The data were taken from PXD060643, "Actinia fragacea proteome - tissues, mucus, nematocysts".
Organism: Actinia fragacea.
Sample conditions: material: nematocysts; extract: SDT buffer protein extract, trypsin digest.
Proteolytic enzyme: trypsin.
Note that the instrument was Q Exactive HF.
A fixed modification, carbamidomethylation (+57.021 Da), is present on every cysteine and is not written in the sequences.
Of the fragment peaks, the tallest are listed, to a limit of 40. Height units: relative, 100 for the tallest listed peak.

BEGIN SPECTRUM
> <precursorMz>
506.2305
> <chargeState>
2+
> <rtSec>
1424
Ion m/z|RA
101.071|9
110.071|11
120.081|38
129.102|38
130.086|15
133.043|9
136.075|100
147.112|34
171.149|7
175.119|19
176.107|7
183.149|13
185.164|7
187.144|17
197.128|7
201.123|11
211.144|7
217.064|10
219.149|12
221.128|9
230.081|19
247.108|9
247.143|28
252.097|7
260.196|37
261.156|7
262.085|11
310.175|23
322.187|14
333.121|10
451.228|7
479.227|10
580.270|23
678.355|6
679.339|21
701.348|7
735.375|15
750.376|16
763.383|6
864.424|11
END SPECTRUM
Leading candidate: M(+15.99)NAVEEFR
Reliability: 99%
PTMs: oxidation on M1; Chemical formula: C42H66N12O15S; Theoretical neutral mass: 1010.4491 Da; Error: -2.7 ppm; Protein: Adenylyl cyclase-associated protein 1-like isoform X1 (LOC116295482, A0A6P8HUW0)
Interpreted peaks: 175.12 [y1], 322.19 [y2], 451.23 [y3], 580.27 [y4], 679.34 [y5], 750.38 [y6], 864.42 [y7], 262.09 [b2], 333.12 [b3], 120.08 [F immonium]